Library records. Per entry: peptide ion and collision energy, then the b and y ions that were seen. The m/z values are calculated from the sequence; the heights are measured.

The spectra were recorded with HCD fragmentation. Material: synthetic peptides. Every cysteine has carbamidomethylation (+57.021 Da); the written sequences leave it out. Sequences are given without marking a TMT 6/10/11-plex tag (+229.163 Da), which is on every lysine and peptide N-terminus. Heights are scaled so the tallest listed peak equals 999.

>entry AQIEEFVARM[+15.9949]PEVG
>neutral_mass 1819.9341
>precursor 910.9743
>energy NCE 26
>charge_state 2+
m/e  Intensity  label
301.207  500  b1
637.359  500  b9 2+
710.876  500  b10 2+
823.924  999  b12 2+
873.458  999  b13 2+

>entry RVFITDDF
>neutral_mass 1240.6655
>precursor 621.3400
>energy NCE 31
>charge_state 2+
m/e  Intensity  label
166.086  90  y1
281.113  60  y2
373.250  30  b4 2+
386.271  30  b1
423.774  50  b5 2+
481.287  629  b6 2+
485.340  10  b2
497.188  20  y4
538.801  999  b7 2+
632.408  30  b3
745.492  50  b4
846.540  30  b5
961.567  70  b6
1076.594  80  b7

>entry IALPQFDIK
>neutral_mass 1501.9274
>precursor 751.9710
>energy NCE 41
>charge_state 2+
m/e  Intensity  label
343.254  500  b1
376.276  300  y1
414.291  999  b2
489.360  470  y2
527.375  390  b3
604.387  110  y3
751.455  120  y4
879.514  30  y5
976.567  280  y6
1014.582  50  b7
1089.651  20  y7
1160.688  30  y8

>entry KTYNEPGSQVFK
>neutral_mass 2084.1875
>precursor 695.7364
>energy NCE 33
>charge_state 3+
m/e  Intensity  label
262.176  20  y2 2+
294.218  40  b1 2+
344.742  60  b2 2+
376.276  250  y1
426.273  110  b3 2+
483.295  240  b4 2+
496.292  380  y7 2+
523.344  629  y2
547.816  999  b5 2+
560.814  10  y8 2+
587.428  50  b1
596.342  180  b6 2+
622.413  310  y3
624.853  170  b7 2+
668.369  210  b8 2+
688.476  20  b2
732.398  340  b9 2+
750.471  120  y4
781.933  170  b10 2+
837.503  70  y5
851.539  30  b3
855.467  30  b11 2+
894.525  90  y6
991.577  300  y7
1094.625  180  b5
1120.620  20  y8
1234.663  20  y9
1335.731  20  b8

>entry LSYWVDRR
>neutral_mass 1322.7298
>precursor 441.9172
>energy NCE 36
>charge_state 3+
m/e  Intensity  label
166.114  999  y2 2+
175.119  649  y1
223.627  30  y3 2+
273.161  60  y4 2+
331.220  230  y2
343.254  270  b1
366.201  50  y5 2+
430.286  699  b2
446.247  70  y3
447.733  60  y6 2+
491.249  170  y7 2+
545.315  50  y4
593.350  579  b3
731.395  20  y5
779.429  170  b4
878.497  40  b5
993.524  150  b6

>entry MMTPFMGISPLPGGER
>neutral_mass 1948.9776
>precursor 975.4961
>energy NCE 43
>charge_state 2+
m/e  Intensity  label
175.119  280  y1
304.162  20  y2
361.211  999  b1
418.204  30  y4
463.259  10  y9 2+
492.251  689  b2
515.257  350  y5
593.299  430  b3
628.341  30  y6
690.352  20  b4
725.394  200  y7
795.394  40  y15 2+
812.426  110  y8
837.420  190  b5
925.510  40  y9
968.461  70  b6
982.532  110  y10
1025.482  150  b7
1113.572  60  y11
1138.566  30  b8
1225.598  30  b9
1260.641  40  y12
1357.693  230  y13
1458.741  30  y14
1589.809  30  b13

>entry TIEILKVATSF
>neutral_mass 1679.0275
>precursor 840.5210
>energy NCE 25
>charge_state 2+
m/e  Intensity  label
331.218  140  b1
425.203  30  y4
444.302  140  b2
524.271  30  y5
573.345  180  b3
578.889  330  b6 2+
628.423  679  b7 2+
663.942  919  b8 2+
686.429  140  b4
714.466  999  b9 2+
757.982  759  b10 2+
799.513  140  b5
881.529  130  y6
1107.698  120  y8
1156.771  40  b6
1236.740  90  y9
1349.824  60  y10

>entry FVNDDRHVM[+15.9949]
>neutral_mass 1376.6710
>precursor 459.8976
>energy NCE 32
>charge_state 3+
m/e  Intensity  label
166.053  450  y1
265.122  130  y2
279.644  30  y4 2+
337.158  210  y5 2+
377.239  290  b1
402.181  30  y3
476.307  220  b2
488.756  849  b6 2+
501.227  10  y8 2+
557.286  999  b7 2+
558.282  60  y4
590.350  110  b3
606.820  190  b8 2+
673.309  40  y5
705.377  599  b4
788.336  50  y6
820.404  220  b5
902.378  40  y7
976.505  90  b6
1001.447  30  y8
1113.564  20  b7

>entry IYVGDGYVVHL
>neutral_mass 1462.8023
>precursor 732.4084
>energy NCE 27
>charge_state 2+
m/e  Intensity  label
269.161  999  y2
343.254  90  b1
368.229  230  y3
467.298  40  y4
506.318  30  b2
605.386  50  b3
666.861  539  b10 2+
687.382  110  y6
777.434  180  b5
834.456  100  b6
859.431  20  y8
997.519  220  b7
1096.588  330  b8
1121.563  40  y10
1195.656  519  b9

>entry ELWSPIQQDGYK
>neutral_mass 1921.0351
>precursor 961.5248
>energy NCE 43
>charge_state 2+
m/e  Intensity  label
359.213  999  b1
376.276  200  y1
472.297  470  b2
539.339  40  y2
596.361  190  y3
658.376  130  b3
711.387  40  y4
745.408  100  b4
839.446  20  y5
842.461  10  b5
967.505  10  y6